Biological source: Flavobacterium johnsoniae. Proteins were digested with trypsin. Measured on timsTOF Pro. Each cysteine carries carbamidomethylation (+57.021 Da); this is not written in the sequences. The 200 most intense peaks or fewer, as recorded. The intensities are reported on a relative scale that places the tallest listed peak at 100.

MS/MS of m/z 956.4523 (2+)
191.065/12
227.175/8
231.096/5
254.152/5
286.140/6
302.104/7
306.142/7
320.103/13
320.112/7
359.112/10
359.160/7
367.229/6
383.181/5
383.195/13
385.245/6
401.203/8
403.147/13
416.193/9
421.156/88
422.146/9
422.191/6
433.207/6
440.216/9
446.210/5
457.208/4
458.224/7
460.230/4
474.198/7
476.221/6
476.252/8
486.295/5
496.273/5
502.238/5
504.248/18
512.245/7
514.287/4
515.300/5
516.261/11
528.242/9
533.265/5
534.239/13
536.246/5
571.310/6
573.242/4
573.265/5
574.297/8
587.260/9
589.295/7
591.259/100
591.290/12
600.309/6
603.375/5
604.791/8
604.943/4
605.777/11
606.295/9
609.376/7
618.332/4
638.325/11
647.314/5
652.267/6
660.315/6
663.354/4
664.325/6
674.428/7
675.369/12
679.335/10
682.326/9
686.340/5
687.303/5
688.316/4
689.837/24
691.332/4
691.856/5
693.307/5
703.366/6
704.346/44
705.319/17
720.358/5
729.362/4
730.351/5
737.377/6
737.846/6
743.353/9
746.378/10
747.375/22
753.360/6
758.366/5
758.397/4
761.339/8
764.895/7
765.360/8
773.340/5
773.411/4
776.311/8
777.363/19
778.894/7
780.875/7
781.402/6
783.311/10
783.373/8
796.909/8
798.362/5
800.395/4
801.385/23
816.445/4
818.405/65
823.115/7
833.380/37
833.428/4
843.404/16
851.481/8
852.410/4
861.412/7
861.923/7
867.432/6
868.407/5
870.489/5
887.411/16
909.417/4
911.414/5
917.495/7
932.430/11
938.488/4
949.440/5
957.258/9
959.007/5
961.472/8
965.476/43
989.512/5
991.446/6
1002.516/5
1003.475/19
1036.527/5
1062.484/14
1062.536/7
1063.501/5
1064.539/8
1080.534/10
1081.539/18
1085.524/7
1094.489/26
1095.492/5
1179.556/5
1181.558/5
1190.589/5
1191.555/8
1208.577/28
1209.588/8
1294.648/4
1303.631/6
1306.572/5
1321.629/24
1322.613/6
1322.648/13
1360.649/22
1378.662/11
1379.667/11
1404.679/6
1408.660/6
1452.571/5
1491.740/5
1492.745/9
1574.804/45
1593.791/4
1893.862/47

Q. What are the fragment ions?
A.
591.259	y6
421.156	y4
818.405	b8
1574.804	b15-18
704.346	y7
965.476	b9
833.380	y8
1208.577	b11
1094.489	y10
1321.629	b12
801.385	b8-17
1360.649	b13-18
504.248	b5
705.319	b7
1062.484	b10-17
403.147	y4-18
534.239	y5
191.065	y2
1378.662	b13
1379.667	b13 13C
476.252	a5
1191.555	b11-17
401.203	int(GLTE)
1209.588	b11 13C
320.112	y3
286.140	int(AVD)
385.245	int(IGLT)
433.207	b4
1408.660	y13
1303.631	b12-18
573.265	b6-18
1095.492	y10 13C
231.096	int(TE)
687.303	b7-18
686.340	y7-18
1491.740	b14
573.242	y6-18
800.395	b8-18

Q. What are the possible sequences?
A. FAVDASNLFNEIGLTEGD (almost certain, 99%)

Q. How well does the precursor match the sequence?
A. The calculated m/z equals 956.4522; accordingly, the error equals +0.1 ppm.

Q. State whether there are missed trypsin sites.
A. It has none.

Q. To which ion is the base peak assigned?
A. Identity of m/z 591.259: y6 - the last 6 residues (GLTEGD), charge 1+.

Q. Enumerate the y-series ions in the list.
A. y2, y3, y4, y5, y6, y7, y8, y10 and y13.